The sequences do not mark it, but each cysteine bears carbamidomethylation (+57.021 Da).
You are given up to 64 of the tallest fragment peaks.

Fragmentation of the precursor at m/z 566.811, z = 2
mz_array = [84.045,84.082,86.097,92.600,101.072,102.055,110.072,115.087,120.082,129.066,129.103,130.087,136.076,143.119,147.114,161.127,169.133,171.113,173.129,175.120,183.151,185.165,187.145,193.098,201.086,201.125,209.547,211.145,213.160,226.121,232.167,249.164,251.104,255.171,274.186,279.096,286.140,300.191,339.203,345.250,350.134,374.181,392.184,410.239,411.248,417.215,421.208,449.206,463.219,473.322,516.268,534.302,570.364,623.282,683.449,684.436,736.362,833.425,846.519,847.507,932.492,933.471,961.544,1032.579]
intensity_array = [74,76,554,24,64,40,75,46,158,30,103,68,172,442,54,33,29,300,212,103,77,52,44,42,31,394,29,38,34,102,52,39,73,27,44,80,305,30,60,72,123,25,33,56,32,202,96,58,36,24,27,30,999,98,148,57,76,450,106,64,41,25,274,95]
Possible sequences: {"SLVPLM[+31.9898]GEVR": "probable, 90%"}
Modified residues: dioxidation on M6
Theoretical neutral mass: 1131.5958 Da
Share of listed intensity explained: 35%
Bonds covered: 6 of 9
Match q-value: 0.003
Precursor neutral mass: 1131.607 Da
Residues whose order the peaks leave open: S1-L2, M6-E8
What each peak is: {"Imm-E-H2O": 84.045, "Imm-L/I": 86.097, "Imm-E": 102.055, "a2": 173.129, "y1": 175.120, "b2": 201.125, "y2": 274.186, "int. GEV": 286.140, "b3": 300.191, "y7++": 417.215, "y5": 623.282, "y6": 736.362, "y7": 833.425, "y8": 932.492}

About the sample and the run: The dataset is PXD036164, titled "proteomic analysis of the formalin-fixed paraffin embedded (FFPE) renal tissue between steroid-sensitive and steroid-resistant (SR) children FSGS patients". Sample organism: Homo sapiens. Experimental condition: material: kidney biopsy, formalin-fixed paraffin-embedded; clinical group: focal segmental glomerulosclerosis (children). Proteins were cut into peptides with trypsin. Instrument: Q Exactive HF (fragmentation by HCD).